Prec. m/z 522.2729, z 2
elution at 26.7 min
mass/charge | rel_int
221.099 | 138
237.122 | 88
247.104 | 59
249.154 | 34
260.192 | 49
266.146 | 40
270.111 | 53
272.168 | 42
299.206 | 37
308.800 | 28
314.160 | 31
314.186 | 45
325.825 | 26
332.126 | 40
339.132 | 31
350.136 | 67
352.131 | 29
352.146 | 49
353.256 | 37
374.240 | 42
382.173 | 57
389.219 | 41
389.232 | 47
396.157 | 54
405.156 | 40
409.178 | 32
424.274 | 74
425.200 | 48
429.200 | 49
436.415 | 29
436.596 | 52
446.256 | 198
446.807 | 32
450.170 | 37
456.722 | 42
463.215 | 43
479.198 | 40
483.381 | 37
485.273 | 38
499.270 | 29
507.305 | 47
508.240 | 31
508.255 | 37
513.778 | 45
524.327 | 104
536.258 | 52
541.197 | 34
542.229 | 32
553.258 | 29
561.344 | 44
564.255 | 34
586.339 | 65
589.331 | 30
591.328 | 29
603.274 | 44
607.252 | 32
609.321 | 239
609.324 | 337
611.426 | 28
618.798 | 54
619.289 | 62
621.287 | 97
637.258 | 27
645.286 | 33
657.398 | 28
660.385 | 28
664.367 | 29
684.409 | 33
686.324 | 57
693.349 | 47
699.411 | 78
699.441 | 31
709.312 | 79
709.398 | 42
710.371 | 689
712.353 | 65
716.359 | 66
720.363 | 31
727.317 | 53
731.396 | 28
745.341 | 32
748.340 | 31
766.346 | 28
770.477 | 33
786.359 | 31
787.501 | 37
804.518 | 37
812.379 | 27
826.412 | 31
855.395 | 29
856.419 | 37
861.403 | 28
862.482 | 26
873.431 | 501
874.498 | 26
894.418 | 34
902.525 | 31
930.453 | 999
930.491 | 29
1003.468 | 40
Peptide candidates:
1. LGYTYGELK, 99%
Formula: C49H74N10O15; Calculated mass: 1042.5335 Da; Matched intensity: 43%; Taxon: Caulobacter vibrioides; Precursor neutral mass: 1042.531 Da; Termini: one end was not made by the enzyme; Order taken from the database: L8-K9
Peak labels:
- y(2), 260.192
- y(3), 389.232
- y(4), 446.256
- y(5), 609.324
- y(6), 710.371
- y(7), 873.431
- y(8), 930.453
- y(6)-17, 693.349
- y(7)-17, 856.419
- y(8)-18^2+, 456.722
- b(7)-18, 766.346
- YGEL internal, 463.215

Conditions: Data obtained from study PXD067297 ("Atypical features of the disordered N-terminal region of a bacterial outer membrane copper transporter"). Material from Caulobacter vibrioides NA1000 was analysed. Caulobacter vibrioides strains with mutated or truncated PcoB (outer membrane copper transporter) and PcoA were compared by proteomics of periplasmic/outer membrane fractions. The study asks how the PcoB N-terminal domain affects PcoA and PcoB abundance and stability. Recorded for this sample: strain: NA1000; medium: PYE. Digestion: trypsin. Measured on timsTOF Pro.